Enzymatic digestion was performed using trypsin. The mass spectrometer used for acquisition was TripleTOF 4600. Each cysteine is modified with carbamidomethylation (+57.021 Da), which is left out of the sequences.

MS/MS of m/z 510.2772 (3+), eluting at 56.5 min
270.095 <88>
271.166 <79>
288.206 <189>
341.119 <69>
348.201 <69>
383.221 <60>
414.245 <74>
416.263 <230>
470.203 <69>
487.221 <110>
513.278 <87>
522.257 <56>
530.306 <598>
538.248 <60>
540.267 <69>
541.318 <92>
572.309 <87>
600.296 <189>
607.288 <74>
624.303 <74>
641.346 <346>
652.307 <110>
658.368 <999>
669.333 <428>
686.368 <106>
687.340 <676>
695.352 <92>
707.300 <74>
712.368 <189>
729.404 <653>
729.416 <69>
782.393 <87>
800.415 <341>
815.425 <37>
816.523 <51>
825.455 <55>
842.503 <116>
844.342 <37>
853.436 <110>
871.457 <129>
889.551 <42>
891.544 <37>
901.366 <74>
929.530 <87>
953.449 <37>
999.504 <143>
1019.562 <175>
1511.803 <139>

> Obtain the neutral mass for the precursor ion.
By the relation M = (m/z − 1.00728) × 3, M is 1527.810 Da.

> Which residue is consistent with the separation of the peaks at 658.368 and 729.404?
Subtraction gives 71.036, which matches the residue mass of alanine (A) (71.037).

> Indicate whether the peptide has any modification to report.
No reportable modification.

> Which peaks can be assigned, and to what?
288.206 = y2 +LR, 416.263 = y3 +Q, 530.306 = y4 +N, 658.368 = y5 +Q, 729.404 = y6 +A, 842.503 = y7 +L, 929.530 = y8 +S, 487.221 = b4, 600.296 = b5 +L, 687.340 = b6 +S, 800.415 = b7 +L, 871.457 = b8 +A, 999.504 = b9 +Q, 513.278 = y4-NH3, 641.346 = y5-NH3, 712.368 = y6-NH3, 825.455 = y7-NH3, 669.333 = b6-H2O, 782.393 = b7-H2O, 853.436 = b8-H2O, 572.309 = a5

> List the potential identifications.
KENDLSLAQNQLR, probability 99%